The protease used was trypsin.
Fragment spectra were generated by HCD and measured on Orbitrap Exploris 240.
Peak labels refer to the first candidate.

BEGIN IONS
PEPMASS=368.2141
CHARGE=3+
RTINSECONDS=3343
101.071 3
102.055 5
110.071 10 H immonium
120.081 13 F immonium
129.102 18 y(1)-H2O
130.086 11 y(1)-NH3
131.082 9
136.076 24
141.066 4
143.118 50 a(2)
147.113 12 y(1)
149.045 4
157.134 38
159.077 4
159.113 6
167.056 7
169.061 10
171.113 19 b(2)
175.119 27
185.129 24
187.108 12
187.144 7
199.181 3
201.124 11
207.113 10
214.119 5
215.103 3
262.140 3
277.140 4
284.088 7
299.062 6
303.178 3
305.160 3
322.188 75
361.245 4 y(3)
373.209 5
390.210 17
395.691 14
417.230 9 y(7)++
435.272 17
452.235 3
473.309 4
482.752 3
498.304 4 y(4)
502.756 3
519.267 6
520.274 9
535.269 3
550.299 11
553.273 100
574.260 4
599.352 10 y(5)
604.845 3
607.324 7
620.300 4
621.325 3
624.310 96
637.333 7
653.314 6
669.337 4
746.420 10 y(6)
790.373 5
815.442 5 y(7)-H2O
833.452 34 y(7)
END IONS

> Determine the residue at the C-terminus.
Residue: lysine (K).

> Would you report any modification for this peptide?
No, there is none to report.

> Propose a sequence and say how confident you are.
  VAVSFTHTIK - 0.99

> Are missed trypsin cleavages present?
None present.

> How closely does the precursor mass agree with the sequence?
From the calculated m/z, 368.2134, an error of +2.0 ppm follows.

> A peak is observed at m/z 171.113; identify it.
At m/z 171.113 the ion is b(2), which denotes the first 2 residues (VA), charge 1+.